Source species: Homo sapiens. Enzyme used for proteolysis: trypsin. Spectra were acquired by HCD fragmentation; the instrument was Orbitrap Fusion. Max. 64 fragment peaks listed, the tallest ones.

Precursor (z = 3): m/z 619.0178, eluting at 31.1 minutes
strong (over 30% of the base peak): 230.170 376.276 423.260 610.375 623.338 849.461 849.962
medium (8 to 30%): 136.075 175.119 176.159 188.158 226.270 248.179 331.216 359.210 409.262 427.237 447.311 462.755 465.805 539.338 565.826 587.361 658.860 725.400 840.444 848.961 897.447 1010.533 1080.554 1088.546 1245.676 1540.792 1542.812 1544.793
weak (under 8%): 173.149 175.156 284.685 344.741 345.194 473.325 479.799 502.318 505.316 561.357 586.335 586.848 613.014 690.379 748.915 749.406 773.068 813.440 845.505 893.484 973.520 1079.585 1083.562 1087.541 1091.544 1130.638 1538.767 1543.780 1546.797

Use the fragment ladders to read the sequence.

Precursor record: m/z 619.0178 | charge 3+ | neutral mass 1854.032 Da.

Beginning at water plus a proton (19.018), read the y ions from the C-terminus:
y1 376.276: +357.258 = K(+229.16)
y2 539.338: +163.062 = Y
y3 610.375: +71.037 = A
y4 725.400: +115.025 = D
y6 897.447: +172.047 = a gap that could be D + G
y7 1010.533: +113.086 = L/I
From the last y ion up to MH+: 844.51 = a gap, not read here

The b ladder begins at 1.007 (a proton) and is read from the N-terminus:
b1 359.210: +358.203 = E with the terminal +229.16
b3 845.505: +486.295 = a gap that could be E + K(+229.16)
b? 1130.638: +285.133 = a gap that could be E + R, or V + W
b? 1245.676: +115.038 = D
Taking water and the last b ion from MH+ leaves 591.35 = a gap, not read here

What the steps support is [TMT6plex]-E[486.295]L[172.047]DAYK[TMT6plex]; they leave the rest open. L is written for L/I.

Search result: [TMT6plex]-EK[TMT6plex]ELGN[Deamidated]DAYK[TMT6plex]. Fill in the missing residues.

Gap 486.295 -> K[TMT6plex]E (486.300)
Gap 172.047 -> GN[Deamidated] (172.048)
Peptide mass: 1854.034 Da (calculated).

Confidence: 98%
Ions assigned: 230.170 -> cleaved tag | 376.276 -> y1 | 623.338 -> b7(2+) | 423.260 -> b3(2+) | 610.375 -> y3 | 565.826 -> b6(2+) | 725.400 -> y4 | 897.447 -> y6 | 539.338 -> y2 | 136.075 -> Imm-Y | 1245.676 -> b7 | 658.860 -> b8(2+) | 359.210 -> b1 | 331.216 -> a1 | 1010.533 -> y7 | 479.799 -> b4(2+) | 748.915 -> y9(2+) | 845.505 -> b3 | 1130.638 -> b6 | 613.014 -> prec-H2O(3+)